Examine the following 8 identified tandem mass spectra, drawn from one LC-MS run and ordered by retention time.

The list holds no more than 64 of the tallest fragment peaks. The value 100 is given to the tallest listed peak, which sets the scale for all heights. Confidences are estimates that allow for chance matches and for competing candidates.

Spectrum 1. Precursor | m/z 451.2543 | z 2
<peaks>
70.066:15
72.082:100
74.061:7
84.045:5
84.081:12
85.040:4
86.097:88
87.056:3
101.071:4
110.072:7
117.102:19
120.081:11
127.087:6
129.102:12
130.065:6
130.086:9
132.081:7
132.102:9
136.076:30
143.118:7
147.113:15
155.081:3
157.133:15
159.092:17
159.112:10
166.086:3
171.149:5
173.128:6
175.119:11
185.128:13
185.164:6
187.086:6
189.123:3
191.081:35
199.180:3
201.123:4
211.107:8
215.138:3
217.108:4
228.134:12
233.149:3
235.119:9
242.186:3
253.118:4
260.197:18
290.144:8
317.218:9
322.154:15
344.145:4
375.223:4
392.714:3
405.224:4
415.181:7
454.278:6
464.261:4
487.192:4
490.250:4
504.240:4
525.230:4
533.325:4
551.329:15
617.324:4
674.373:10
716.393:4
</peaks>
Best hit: VQALDDLK
Confidence in the match: 99%
Formula: C39H68N10O14; Error: +2.7 ppm; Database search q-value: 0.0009; Protein's organism: Danio rerio
Fragment ions:
ion	m/z
immonium V	72.08
immonium Q-NH3	84.05
immonium K-NH3	84.08
immonium L/I	86.10
immonium Q	101.07
y1-H2O	129.10
y1-NH3	130.09
y1	147.11
b2-NH3	211.11
b2	228.13
y2-H2O	242.19
y2	260.20
internal-LDD	344.15
y3	375.22
y7-H2O²⁺	392.71
internal-ALDD	415.18
y4	490.25
y6	674.37

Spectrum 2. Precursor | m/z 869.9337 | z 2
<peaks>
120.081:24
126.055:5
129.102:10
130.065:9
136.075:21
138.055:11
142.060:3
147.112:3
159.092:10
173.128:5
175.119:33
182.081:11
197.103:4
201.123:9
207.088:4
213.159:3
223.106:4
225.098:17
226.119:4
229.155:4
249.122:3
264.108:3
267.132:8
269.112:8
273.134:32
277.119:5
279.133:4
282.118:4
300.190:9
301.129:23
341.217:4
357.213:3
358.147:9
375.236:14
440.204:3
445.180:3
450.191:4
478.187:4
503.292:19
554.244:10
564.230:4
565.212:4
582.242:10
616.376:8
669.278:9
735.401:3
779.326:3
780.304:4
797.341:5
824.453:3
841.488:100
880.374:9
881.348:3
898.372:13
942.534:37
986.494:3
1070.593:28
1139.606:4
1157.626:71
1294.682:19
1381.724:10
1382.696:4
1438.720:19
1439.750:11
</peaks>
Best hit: NWGSHSQTPQIQSIR
Confidence in the match: 99%
Formula: C74H115N25O24; Error: -1.1 ppm; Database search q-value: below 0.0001; Protein's organism: Danio rerio
Fragment ions:
ion	m/z
immonium W	159.09
internal-SI-CO	173.13
y1	175.12
internal-SH-CO	197.10
internal-SI	201.12
internal-SH-H2O	207.09
internal-SH	225.10
internal-PQ	226.12
internal-GSH-H2O	264.11
a2	273.13
internal-GSH	282.12
b2	301.13
b3	358.15
y3	375.24
b4	445.18
y4	503.29
a5	554.24
b5-H2O	564.23
b5-NH3	565.21
b5	582.24
y5	616.38
b6	669.28
b7-H2O	779.33
b7-NH3	780.30
y7-NH3	824.45
y7	841.49
b8-H2O	880.37
b8-NH3	881.35
b8	898.37
y8	942.53
y9	1070.59
y10-H2O	1139.61
y10	1157.63
y11	1294.68
y12	1381.72

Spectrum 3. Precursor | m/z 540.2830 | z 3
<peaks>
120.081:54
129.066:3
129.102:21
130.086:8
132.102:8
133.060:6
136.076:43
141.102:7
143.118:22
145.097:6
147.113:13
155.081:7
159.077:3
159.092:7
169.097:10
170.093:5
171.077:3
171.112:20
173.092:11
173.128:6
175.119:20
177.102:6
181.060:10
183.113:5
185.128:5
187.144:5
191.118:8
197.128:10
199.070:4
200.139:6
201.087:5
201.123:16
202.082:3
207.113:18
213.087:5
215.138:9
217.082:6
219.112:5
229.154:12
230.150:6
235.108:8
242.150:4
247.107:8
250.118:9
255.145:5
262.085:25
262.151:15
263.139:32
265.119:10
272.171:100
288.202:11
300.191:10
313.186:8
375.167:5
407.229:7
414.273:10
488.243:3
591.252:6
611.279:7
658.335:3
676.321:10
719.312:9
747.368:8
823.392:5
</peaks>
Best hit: VAVTATDITASTTDPR
Confidence in the match: 90%
Formula: C67H115N19O27; Error: +3.8 ppm; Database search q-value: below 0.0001; Protein's organism: Danio rerio
Fragment ions:
ion	m/z
a2	143.12
b2	171.11
y1	175.12
y2-NH3	255.15
y2	272.17
y4	488.24
b7	658.34
y6	676.32
y7	747.37

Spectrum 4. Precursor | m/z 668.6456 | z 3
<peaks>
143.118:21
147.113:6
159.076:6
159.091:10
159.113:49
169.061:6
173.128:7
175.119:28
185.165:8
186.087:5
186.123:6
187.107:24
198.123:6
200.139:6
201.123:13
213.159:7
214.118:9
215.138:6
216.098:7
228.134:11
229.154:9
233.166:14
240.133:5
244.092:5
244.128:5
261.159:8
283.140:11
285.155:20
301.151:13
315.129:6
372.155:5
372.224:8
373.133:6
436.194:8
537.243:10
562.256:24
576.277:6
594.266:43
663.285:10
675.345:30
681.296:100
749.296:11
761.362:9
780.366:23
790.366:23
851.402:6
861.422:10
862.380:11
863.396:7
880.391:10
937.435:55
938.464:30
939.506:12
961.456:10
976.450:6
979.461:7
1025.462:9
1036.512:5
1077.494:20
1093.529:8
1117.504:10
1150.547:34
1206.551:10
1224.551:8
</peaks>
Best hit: EGEQWHLVSSAVSGTTC[Carbamidomethyl]R
Confidence in the match: 99%
Formula: C83H130N26O30S; Error: -0.9 ppm; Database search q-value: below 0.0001; Protein's organism: Danio rerio
Fragment ions:
ion	m/z
a2	159.08
immonium W	159.09
b2-H2O	169.06
y1	175.12
internal-VSG	244.13
internal-GEQ	315.13
y3	436.19
y4	537.24
y5	594.27
y6-H2O	663.29
y6	681.30
b6-H2O	749.30
y7	780.37
y8	851.40
b7-H2O	862.38
b7	880.39
b8-H2O	961.46
b8	979.46
y10	1025.46
b11-H2O	1206.55
b11	1224.55

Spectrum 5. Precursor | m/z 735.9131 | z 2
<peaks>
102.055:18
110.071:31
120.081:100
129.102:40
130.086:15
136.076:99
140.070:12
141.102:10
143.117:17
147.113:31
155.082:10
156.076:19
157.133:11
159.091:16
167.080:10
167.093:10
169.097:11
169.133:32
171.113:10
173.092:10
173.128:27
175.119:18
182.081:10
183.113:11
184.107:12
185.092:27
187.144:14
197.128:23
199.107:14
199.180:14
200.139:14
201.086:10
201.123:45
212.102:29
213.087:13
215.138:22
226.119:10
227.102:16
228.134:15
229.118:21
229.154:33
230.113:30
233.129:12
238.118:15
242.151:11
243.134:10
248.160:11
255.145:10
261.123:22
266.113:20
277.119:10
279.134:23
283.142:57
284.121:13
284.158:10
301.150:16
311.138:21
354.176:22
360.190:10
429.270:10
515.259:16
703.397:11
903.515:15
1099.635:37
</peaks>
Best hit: QTAAPVSIIQTVDK
Confidence in the match: 90%
Formula: C64H111N17O22; Error: +1.8 ppm; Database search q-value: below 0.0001; Protein's organism: Danio rerio
Fragment ions:
ion	m/z
y1-H2O	129.10
y1-NH3	130.09
y1	147.11
b2-H2O	212.10
b2-NH3	213.09
b2	230.11
b3-H2O	283.14
b3-NH3	284.12
internal-PVS	284.16
b3	301.15
b4-H2O	354.18
y6	703.40
y8	903.52
y10	1099.64

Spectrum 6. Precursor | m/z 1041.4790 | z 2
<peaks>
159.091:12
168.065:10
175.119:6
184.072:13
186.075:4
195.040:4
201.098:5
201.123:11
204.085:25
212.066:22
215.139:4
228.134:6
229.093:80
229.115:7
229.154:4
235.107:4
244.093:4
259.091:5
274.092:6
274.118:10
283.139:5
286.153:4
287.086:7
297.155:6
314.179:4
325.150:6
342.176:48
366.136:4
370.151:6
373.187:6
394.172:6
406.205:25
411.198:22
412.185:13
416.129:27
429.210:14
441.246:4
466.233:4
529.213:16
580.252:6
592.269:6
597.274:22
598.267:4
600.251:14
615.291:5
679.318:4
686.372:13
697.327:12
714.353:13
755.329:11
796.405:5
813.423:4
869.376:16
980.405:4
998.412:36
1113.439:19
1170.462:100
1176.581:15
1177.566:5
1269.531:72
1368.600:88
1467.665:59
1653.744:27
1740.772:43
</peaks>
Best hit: NNISWVVVGDENYGEGSSR
Confidence in the match: 99%
Formula: C88H132N26O33; Error: -0.8 ppm; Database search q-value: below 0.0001; Protein's organism: Danio rerio
Fragment ions:
ion	m/z
immonium W	159.09
y1	175.12
a2	201.10
internal-IS	201.12
b2-NH3	212.07
internal-NI	228.13
b2	229.09
internal-EN	244.09
internal-SW	274.12
internal-WV	286.15
a3	314.18
b3-NH3	325.15
b3	342.18
internal-SWV	373.19
y4	406.21
b4-H2O	411.20
b4-NH3	412.19
b4	429.21
y6	592.27
b5-H2O	597.27
b5-NH3	598.27
b5	615.29
b6-NH3	697.33
b6	714.35
y7	755.33
b7	813.42
y8	869.38
y9-H2O	980.41
y9	998.41
y10	1113.44
y11	1170.46
y12	1269.53
y13	1368.60
y14	1467.67
y15	1653.74
y16	1740.77

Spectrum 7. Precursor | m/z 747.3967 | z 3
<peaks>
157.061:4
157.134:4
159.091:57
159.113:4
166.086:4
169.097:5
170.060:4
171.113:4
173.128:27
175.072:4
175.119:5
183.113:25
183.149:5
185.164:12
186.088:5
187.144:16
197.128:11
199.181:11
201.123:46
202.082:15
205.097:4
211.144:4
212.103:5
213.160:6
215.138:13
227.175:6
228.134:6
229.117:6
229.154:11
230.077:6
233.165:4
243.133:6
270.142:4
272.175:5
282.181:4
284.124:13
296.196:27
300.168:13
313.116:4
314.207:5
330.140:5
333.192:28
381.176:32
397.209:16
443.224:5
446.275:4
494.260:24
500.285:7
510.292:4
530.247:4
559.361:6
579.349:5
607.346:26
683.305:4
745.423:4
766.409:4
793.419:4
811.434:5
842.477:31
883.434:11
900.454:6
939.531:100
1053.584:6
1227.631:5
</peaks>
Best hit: VTIWASNAGISSNPPADLIWK
Confidence in the match: 99%
Formula: C103H158N26O30; Error: +2.0 ppm; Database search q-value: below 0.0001; Protein's organism: Danio rerio
Fragment ions:
ion	m/z
internal-SS-H2O	157.06
immonium W	159.09
internal-PA	169.10
internal-GI	171.11
a2	173.13
internal-SS	175.07
b2-H2O	183.11
internal-NA	186.09
internal-TI-CO	187.14
internal-TI-H2O	197.13
internal-LI-CO	199.18
b2	201.12
internal-SN	202.08
internal-NP	212.10
internal-TI	215.14
internal-LI	227.18
internal-DL	229.12
internal-IW-CO	272.18
internal-PAD	284.12
b3-H2O	296.20
internal-IW	300.17
b3	314.21
internal-SNAG	330.14
y2	333.19
internal-PPAD	381.18
internal-PADL	397.21
y3	446.28
internal-PPADL	494.26
b4	500.29
internal-PADLI	510.29
y4	559.36
internal-PPADLI	607.35
y6	745.42
y7	842.48
b9-NH3	883.43
b9	900.45
y8	939.53
y9	1053.58
y11	1227.63

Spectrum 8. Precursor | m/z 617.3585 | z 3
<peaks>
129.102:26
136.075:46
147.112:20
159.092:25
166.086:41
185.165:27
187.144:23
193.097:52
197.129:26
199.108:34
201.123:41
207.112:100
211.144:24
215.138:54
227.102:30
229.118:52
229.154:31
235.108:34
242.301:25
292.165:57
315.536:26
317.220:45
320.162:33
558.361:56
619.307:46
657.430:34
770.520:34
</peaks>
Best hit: EVVEIAVPENLVGAILGK
Confidence in the match: 90%
Formula: C84H144N20O26; Error: -1.3 ppm; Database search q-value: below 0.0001; Protein's organism: Danio rerio
Fragment ions:
ion	m/z
y1-H2O	129.10
y1	147.11
a2	201.12
b2	229.12
y3	317.22
y6	558.36
y7	657.43
y8	770.52

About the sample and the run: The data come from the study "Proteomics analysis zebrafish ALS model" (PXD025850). Material from Danio rerio was analysed. Experimental condition: material: whole larvae; time: 6 days post fertilization. Digestion of the proteins employed trypsin. The peptides were measured on Q Exactive.